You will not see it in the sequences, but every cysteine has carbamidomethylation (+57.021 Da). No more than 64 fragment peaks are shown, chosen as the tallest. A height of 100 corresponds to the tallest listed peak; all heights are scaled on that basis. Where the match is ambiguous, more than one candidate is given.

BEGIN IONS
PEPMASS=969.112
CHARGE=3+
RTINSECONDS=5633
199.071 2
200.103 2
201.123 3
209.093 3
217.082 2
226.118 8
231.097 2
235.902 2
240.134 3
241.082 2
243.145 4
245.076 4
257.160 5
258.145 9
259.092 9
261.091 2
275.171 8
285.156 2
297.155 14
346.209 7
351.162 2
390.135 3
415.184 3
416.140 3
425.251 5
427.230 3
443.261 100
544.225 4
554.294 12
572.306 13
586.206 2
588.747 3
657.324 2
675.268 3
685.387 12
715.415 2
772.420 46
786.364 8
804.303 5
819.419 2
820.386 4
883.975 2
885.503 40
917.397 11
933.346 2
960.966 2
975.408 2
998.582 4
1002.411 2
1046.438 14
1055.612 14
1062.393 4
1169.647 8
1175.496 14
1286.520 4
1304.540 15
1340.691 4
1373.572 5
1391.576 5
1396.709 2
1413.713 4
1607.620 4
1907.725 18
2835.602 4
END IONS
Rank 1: KNPSTEEMEEESTDENGLLSLEPAQK
Posterior probability: 0.99
Modifications: none; Chemical formula: C119H193N31O51S; Backbone bonds with an ion: 21 of 25; Taxon: Rattus norvegicus; Neutral mass: 2904.314 Da; Order not fixed by the main ion series: K1-N2, P3-S4, T5-E6, Q25-K26
Explained peaks: 275.171 y2+ +QK | 346.209 y3+ +A | 443.261 y4+ +P | 572.306 y5+ +E | 685.387 y6+ +L | 772.420 y7+ +S | 885.503 y8+ +L | 998.582 y9+ +L | 1055.612 y10+ +G | 1169.647 y11+ +N | 1413.713 y13+ +DE | 243.145 b2+ +KN | 427.230 b4+ +PS | 657.324 b6+ +TE | 786.364 b7+ +E | 917.397 b8+ +M | 1046.438 b9+ +E | 1175.496 b10+ +E | 1304.540 b11+ +E | 1391.576 b12+ +S | 1607.620 b14+ +TD | 1907.725 b17+ +ENG | 257.160 y2-H2O+ | 258.145 y2-NH3+ | 425.251 y4-H2O+ | 554.294 y5-H2O+ | 1396.709 y13-NH3+ | 226.118 b2-NH3+ | 1286.520 b11-H2O+ | 1373.572 b12-H2O+ | 1002.411 b18-NH3++ | 199.071 int(ES-H2O) | 200.103 int(AQ) | 201.123 int(LS) | 217.082 int(ES) | 231.097 int(TE) | 241.082 int(EE-H2O) | 245.076 int(DE) | 259.092 int(EE) | 261.091 int(EM) | 285.156 int(NGL) | 297.155 int(PAQ) | 390.135 int(EEM) | 415.184 int(PSTE) | 416.140 int(DENG) | 544.225 int(PSTEE) | 675.268 int(PSTEEM)

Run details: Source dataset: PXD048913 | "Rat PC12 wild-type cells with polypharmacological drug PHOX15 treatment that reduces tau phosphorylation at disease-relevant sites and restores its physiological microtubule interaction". Species sampled: Rattus norvegicus. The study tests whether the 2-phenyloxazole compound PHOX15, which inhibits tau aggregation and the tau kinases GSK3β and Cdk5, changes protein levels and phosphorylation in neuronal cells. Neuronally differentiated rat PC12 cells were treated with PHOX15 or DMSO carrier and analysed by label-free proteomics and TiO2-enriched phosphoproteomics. The protein sample was treated with trypsin for digestion. Recorded on Q Exactive.